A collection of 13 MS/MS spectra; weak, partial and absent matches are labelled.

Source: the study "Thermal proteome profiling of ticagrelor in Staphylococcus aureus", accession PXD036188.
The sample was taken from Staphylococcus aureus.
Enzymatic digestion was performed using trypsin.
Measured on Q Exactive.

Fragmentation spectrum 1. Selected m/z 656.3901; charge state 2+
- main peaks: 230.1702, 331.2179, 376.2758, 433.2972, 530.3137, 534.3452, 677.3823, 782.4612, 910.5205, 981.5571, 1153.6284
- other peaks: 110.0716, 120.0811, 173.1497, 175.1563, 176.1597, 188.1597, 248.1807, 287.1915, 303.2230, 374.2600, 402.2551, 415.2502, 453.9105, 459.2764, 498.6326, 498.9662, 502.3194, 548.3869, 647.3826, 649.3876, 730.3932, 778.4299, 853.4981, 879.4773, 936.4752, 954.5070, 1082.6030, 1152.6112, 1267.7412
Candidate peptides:
  [+229.1629]-TAGAFTTGK[+229.1629] - 99%
PTMs: a TMT 6/10/11-plex tag on the N-terminus and a TMT 6/10/11-plex tag on K9
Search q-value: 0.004
Protein's organism: Staphylococcus aureus
Neutral mass: 1310.766 Da
Fragment assignments: y1 376.2758, y2 433.2972, y3 534.3452, y5 782.4612, y6 853.4981, y7 910.5205, y8 981.5571, b1 331.2179, b2 402.2551, b3 459.2764, b4 530.3137, b5 677.3823, b6 778.4299, b7 879.4773, a1 303.2230, a2 374.2600, a4 502.3194, a5 649.3876, p-H2O^2 647.3826, imm. F 120.0811, whole tag 230.1702

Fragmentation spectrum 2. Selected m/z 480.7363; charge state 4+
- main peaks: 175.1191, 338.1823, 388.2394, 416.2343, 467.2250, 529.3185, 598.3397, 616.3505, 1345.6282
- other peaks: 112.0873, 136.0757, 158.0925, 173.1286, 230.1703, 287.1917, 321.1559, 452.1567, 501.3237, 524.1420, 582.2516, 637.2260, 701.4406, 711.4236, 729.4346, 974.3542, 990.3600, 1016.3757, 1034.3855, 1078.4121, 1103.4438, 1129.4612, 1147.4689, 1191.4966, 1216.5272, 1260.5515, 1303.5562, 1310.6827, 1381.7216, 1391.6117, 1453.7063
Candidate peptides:
  [+229.1629]-GEISIIGATTQDEYR and a calcium ion in place of two protons (+37.947 Da), position not fixed by the fragments - 90%
Protein's organism: Staphylococcus aureus
Neutral mass: 1918.916 Da
Fragment assignments: y1 175.1191, y2 338.1823, y3 467.2250, y9 1078.4121, y10 1191.4966, y12 1391.6117, b1 287.1917, b2 416.2343, b3 529.3185, b4 616.3505, b5 729.4346, b12 1453.7063, y1-NH3 158.0925, y2-NH3 321.1559, b4-H2O 598.3397, b5-H2O 711.4236, a2 388.2394, a3 501.3237, a5 701.4406, imm. R-NH3 112.0873, imm. Y 136.0757, whole tag 230.1703

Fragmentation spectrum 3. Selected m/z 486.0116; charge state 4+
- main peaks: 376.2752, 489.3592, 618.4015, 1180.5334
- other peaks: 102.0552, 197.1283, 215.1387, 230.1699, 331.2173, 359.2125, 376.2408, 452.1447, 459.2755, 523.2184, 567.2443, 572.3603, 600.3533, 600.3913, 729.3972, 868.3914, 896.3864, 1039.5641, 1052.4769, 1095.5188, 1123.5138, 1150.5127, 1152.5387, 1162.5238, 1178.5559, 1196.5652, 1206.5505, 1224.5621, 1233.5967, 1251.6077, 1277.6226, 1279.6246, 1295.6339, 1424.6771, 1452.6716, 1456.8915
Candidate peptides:
  [+229.1629]-EQLEEVGATVELK[+229.1629] + a calcium ion in place of two protons (+37.947 Da) (site open) - 90%
Protein's organism: Staphylococcus aureus
Neutral mass: 1940.017 Da
Fragment assignments: y1 376.2752, y2 489.3592, y3 618.4015, b1 359.2125, b3 600.3533, b4 729.3972, b5 896.3864, b7 1052.4769, b8 1123.5138, b9 1224.5621, b11 1452.6716, y3-H2O 600.3913, b9-H2O 1206.5505, a1 331.2173, a2 459.2755, a3 572.3603, a5 868.3914, a8 1095.5188, a9 1196.5652, a11 1424.6771, imm. E 102.0552, whole tag 230.1699

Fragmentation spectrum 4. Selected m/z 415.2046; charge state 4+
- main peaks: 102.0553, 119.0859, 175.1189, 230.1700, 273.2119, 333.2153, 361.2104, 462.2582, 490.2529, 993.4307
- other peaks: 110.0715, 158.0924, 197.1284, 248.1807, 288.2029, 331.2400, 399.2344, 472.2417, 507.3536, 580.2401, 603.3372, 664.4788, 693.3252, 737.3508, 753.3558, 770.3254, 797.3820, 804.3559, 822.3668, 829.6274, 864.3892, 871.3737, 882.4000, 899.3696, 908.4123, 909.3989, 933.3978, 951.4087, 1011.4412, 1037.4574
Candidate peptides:
  [+229.1629]-MELEEIETQLR with a calcium ion in place of two protons (+37.947 Da); the site is not settled - 90%
Neutral mass: 1656.789 Da
Fragment assignments: y1 175.1189, y2 288.2029, y6 797.3820, b1 361.2104, b2 490.2529, b3 603.3372, y1-NH3 158.0924, y3-NH3 399.2344, y7-H2O 908.4123, y7-NH3 909.3989, y8-H2O 1037.4574, b2-H2O 472.2417, a1 333.2153, a2 462.2582, imm. E 102.0553, whole tag 230.1700

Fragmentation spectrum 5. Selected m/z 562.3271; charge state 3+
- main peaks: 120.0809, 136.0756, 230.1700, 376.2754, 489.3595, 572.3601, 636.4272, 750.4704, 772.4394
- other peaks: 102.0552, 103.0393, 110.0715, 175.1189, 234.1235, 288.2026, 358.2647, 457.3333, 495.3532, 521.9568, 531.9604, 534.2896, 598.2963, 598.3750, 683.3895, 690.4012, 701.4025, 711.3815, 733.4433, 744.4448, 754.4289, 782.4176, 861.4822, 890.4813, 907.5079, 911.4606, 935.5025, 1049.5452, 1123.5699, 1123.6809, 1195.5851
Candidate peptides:
  K[+229.1629]VDEAYNFLK[+229.1629] - 50%
  [+229.1629]-KVDEAYNFLK[+229.1629] - 45%
The fragments leave the site open.
Protein's organism: Staphylococcus aureus
Neutral mass: 1683.959 Da
Fragment assignments (first sequence): y1 376.2754, y2 489.3595, y3 636.4272, y4 750.4704, b2 457.3333, b3 572.3601, b4 701.4025, b5 772.4394, b6 935.5025, b7 1049.5452, y1-H2O 358.2647, y4-NH3 733.4433, b4-H2O 683.3895, b5-H2O 754.4289, a5 744.4448, a6 907.5079, imm. E 102.0552, imm. F 120.0809, imm. Y 136.0756, whole tag 230.1700

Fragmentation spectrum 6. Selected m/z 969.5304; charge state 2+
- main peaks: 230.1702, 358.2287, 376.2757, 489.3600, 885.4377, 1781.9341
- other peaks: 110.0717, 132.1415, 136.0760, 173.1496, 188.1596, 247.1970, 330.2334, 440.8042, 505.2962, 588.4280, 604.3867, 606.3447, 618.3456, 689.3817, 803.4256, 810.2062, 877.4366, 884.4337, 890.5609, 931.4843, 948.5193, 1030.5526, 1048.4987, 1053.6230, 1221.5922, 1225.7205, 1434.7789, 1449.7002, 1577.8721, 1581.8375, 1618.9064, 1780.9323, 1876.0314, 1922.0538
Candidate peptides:
  [+229.1629]-QFTYDYTALDIK[+229.1629] picked at isotope +2 - 99%
PTMs: a TMT 6/10/11-plex tag on the N-terminus and a TMT 6/10/11-plex tag on K12
Neutral mass: 1937.046 Da (M+2 peak)
Fragment assignments: y1 376.2757, y2 489.3600, y3 604.3867, b1 358.2287, b2 505.2962, b3 606.3447, b5 884.4337, a1 330.2334, imm. Y 136.0760, whole tag 230.1702, b5 13C 885.4377

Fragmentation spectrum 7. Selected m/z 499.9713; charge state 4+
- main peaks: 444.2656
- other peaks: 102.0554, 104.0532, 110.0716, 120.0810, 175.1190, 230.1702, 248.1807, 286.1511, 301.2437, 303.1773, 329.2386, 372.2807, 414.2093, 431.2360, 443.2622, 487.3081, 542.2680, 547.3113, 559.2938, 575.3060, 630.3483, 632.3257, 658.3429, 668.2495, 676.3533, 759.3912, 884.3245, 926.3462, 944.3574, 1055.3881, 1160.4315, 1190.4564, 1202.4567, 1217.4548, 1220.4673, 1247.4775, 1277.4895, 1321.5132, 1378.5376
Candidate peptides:
  [+229.1629]-VDMTTFESEMQQQR and a calcium ion in place of two protons (+37.947 Da), position not fixed by the fragments - 90%
Protein's organism: Staphylococcus aureus
Neutral mass: 1995.856 Da
Fragment assignments: y1 175.1190, y2 303.1773, y3 431.2360, y4 559.2938, y7 944.3574, y9 1220.4673, y10 1321.5132, b1 329.2386, b2 444.2656, b3 575.3060, b4 676.3533, y2-NH3 286.1511, y3-NH3 414.2093, y4-NH3 542.2680, y7-H2O 926.3462, y8-H2O 1055.3881, y9-H2O 1202.4567, b4-H2O 658.3429, b5-H2O 759.3912, a1 301.2437, a3 547.3113, imm. E 102.0554, imm. M 104.0532, imm. F 120.0810, whole tag 230.1702

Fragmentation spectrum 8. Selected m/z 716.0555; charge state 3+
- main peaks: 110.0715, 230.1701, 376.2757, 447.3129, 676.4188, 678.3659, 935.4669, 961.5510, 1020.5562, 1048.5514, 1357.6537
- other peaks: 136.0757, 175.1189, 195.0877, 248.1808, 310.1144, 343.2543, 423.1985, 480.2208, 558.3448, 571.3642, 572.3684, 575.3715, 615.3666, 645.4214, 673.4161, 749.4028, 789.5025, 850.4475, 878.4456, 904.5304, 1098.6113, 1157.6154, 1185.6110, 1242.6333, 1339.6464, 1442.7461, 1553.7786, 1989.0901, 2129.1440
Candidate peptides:
  [+229.1629]-GYK[+100.0160]AEGLHGDITQAK[+229.1629] - 90%
PTMs: a TMT 6/10/11-plex tag on the N-terminus, succinylation on K3 and a TMT 6/10/11-plex tag on K15
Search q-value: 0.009
Protein's organism: Staphylococcus aureus
Neutral mass: 2145.145 Da
Fragment assignments: y1 376.2757, y2 447.3129, y3 575.3715, y4 676.4188, y5 789.5025, y6 904.5304, y7 961.5510, y8 1098.6113, b3 678.3659, b4 749.4028, b5 878.4456, b6 935.4669, b7 1048.5514, b8 1185.6110, b9 1242.6333, b10 1357.6537, y3-NH3 558.3448, b10-H2O 1339.6464, b12-H2O 1553.7786, a5 850.4475, a7 1020.5562, a8 1157.6154, int(HG) 195.0877, int(HGD) 310.1144, int(LHGD) 423.1985, imm. H 110.0715, imm. Y 136.0757, whole tag 230.1701

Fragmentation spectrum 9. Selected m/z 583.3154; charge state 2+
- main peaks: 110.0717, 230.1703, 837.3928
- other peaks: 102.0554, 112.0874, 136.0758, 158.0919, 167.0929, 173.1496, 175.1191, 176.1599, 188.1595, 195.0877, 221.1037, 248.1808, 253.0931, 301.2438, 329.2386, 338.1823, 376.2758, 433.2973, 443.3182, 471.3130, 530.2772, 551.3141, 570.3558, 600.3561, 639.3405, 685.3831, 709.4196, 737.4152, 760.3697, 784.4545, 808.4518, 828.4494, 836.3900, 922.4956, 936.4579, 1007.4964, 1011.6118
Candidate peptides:
  [+229.1629]-VPTGNEYR picked at isotope +1 - 60%
Neutral mass: 1164.616 Da (M+1 peak)
Fragment assignments: y1 175.1191, y2 338.1823, y7 836.3900, b1 329.2386, y1-NH3 158.0919, a1 301.2438, imm. E 102.0554, imm. R-NH3 112.0874, imm. Y 136.0758, whole tag 230.1703, y7 13C 837.3928

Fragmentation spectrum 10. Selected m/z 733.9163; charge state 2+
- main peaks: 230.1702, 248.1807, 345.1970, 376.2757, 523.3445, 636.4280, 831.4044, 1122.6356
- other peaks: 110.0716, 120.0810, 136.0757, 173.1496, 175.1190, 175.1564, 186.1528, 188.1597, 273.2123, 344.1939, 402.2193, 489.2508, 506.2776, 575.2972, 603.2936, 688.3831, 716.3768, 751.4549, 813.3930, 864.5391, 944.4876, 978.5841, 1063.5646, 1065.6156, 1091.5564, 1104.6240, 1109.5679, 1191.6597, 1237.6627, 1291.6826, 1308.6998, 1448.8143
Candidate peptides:
  [+229.1629]-N[+0.9840]GSNLDLFK[+229.1629] - 99%
PTMs: a TMT 6/10/11-plex tag on the N-terminus, deamidation on N1 and a TMT 6/10/11-plex tag on K9
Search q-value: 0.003
Protein's organism: Staphylococcus aureus
Neutral mass: 1465.818 Da
Fragment assignments: y1 376.2757, y2 523.3445, y3 636.4280, y4 751.4549, y5 864.5391, y6 978.5841, y7 1065.6156, y8 1122.6356, b1 345.1970, b2 402.2193, b3 489.2508, b4 603.2936, b5 716.3768, b6 831.4044, b7 944.4876, b8 1091.5564, y8-H2O 1104.6240, b6-H2O 813.3930, a4 575.2972, a5 688.3831, a8 1063.5646, imm. F 120.0810, whole tag 230.1702

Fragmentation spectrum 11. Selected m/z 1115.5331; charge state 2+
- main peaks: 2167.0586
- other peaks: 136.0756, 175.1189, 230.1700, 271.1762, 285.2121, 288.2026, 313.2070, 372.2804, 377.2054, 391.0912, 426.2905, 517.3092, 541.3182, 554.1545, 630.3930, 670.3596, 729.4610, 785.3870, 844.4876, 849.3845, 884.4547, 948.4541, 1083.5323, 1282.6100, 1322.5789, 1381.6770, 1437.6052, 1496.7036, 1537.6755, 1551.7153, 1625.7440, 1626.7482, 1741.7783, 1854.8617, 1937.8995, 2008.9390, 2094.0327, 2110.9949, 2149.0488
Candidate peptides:
  [+229.1629]-MIEEDVYC[+57.0215]DDVLTQIR picked at isotope +2 - 90%
PTMs: a TMT 6/10/11-plex tag on the N-terminus and carbamidomethylation on C8
Neutral mass: 2229.052 Da (M+2 peak)
Fragment assignments: y1 175.1189, y2 288.2026, y4 517.3092, y5 630.3930, y6 729.4610, y7 844.4876, y10 1282.6100, y11 1381.6770, y12 1496.7036, y13 1625.7440, y2-NH3 271.1762, int(C[+57.0215]DD) 391.0912, int(YC[+57.0215]DD) 554.1545, imm. Y 136.0756, whole tag 230.1700, y13 13C 1626.7482

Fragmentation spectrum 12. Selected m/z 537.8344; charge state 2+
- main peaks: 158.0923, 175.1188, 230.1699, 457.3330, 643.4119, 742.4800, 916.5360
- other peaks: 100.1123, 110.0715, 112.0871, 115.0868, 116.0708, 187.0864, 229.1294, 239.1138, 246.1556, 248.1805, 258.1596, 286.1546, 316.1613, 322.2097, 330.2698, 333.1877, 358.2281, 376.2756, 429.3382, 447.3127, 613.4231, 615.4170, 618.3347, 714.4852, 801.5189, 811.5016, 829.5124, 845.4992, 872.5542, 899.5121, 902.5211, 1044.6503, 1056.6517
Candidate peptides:
  [+229.1629]-KVWVSAR - 40%
  K[+229.1629]VWVSAR - 20%
The fragments leave the site open.
Neutral mass: 1073.654 Da
Fragment assignments (first sequence): y1 175.1188, y2 246.1556, y3 333.1877, y5 618.3347, b2 457.3330, b3 643.4119, b4 742.4800, b5 829.5124, y1-NH3 158.0923, y2-NH3 229.1294, y3-NH3 316.1613, b5-H2O 811.5016, a1 330.2698, a2 429.3382, a3 615.4170, a4 714.4852, a5 801.5189, int(VW-CO) 258.1596, int(VW) 286.1546, imm. R-NH3 112.0871, whole tag 230.1699

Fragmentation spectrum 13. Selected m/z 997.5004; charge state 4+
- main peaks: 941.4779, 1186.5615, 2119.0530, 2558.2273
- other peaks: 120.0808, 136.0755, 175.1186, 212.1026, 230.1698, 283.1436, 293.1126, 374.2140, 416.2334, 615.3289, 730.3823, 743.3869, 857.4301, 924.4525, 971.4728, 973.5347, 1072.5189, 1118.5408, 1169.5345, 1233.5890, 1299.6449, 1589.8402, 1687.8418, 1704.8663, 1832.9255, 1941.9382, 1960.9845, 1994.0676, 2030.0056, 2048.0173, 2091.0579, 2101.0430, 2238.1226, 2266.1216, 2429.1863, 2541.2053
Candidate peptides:
  [+229.1629]-ADAQQNNFNK[+229.1629]DQQSAFYEILNM[+15.9949]PNLNEAQR picked at isotope +1 - 85%
PTMs: a TMT 6/10/11-plex tag on the N-terminus, a TMT 6/10/11-plex tag on K10 and oxidation on M22
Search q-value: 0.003
Protein's organism: Staphylococcus aureus
Neutral mass: 3985.972 Da (M+1 peak)
Fragment assignments: y1 175.1186, y3 374.2140, y6 730.3823, y8 941.4779, b2 416.2334, b4 615.3289, b5 743.3869, b6 857.4301, b7 971.4728, b8 1118.5408, b10 1589.8402, b11 1704.8663, b12 1832.9255, b13 1960.9845, b14 2048.0173, b15 2119.0530, b16 2266.1216, b17 2429.1863, b18 2558.2273, y8-NH3 924.4525, b11-NH3 1687.8418, b14-H2O 2030.0056, b15-H2O 2101.0430, b18-NH3 2541.2053, a15 2091.0579, a16 2238.1226, int(PN) 212.1026, int(YE) 293.1126, imm. F 120.0808, imm. Y 136.0755, whole tag 230.1698